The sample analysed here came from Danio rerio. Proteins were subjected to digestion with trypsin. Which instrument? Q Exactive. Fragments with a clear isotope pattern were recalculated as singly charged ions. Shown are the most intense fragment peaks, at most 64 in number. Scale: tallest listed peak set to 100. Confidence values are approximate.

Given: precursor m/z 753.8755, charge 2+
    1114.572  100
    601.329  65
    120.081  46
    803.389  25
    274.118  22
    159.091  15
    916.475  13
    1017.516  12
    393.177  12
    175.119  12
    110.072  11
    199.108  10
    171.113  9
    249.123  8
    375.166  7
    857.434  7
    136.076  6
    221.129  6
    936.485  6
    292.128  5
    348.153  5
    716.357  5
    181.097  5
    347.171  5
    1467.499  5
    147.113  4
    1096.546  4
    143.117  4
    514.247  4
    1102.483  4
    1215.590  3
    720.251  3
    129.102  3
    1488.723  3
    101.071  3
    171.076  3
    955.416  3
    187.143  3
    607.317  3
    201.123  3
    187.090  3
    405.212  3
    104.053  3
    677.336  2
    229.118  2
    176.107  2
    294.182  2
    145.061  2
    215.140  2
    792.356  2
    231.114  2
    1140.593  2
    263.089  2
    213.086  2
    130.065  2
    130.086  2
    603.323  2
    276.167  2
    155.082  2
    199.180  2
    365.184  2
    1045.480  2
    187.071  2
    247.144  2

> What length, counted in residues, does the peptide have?
14 residues.

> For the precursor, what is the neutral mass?
1505.736 Da, which is the difference m/z − 1.00728 multiplied by 2.

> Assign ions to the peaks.
y1 +R (175.119), y3 +TE (405.212), y5 +PV (601.329), y6 +D (716.357), y7 +S (803.389), y8 +I (916.475), y9 +T (1017.516), y10 +P (1114.572), b2 +GS (145.061), b3 +F (292.128), b4 +T (393.177), b3-H2O (274.118), b4-H2O (375.166), a4 (365.184), internal-TP-CO (171.113), internal-TP-H2O (181.097), internal-TI-CO (187.143), internal-TP (199.108), internal-IS (201.123), internal-DP (213.086), internal-TI (215.140), internal-FT-CO (221.129), internal-FT-H2O (231.114), internal-FT (249.123), internal-PTISD (514.247), immonium F (120.081)

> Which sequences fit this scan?
GSFTPTISDPVTER, 99%